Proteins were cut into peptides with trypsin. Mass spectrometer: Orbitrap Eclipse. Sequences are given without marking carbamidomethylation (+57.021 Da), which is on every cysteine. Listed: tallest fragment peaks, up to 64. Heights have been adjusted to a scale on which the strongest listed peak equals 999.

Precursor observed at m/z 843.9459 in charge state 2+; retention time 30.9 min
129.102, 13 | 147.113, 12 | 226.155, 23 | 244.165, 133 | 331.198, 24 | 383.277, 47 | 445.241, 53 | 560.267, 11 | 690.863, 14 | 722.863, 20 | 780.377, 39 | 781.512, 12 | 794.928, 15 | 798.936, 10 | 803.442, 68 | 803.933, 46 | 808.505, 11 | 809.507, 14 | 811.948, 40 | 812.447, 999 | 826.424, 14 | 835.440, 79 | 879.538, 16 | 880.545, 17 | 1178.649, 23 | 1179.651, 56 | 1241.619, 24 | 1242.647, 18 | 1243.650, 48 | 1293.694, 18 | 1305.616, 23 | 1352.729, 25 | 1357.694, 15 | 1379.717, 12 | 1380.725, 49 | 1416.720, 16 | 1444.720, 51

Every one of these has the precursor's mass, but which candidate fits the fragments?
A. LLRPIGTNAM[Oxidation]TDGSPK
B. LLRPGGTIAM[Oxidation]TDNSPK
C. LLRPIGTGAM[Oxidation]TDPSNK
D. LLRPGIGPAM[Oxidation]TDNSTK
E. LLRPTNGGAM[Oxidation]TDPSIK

(B)

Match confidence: confident, 99%
Peak annotations:
m/z 244.165: y2
m/z 835.440: parent-NH3²⁺
m/z 445.241: y4
m/z 383.277: b3
m/z 811.948: parent-CH4SO²⁺
m/z 331.198: y3
m/z 226.155: y2-H2O
m/z 1178.649: b12-CH4SO
m/z 1242.647: b12
m/z 880.545: b9 M+1
m/z 879.538: b9
m/z 129.102: y1-H2O
m/z 147.113: y1
m/z 808.505: b8
m/z 560.267: y5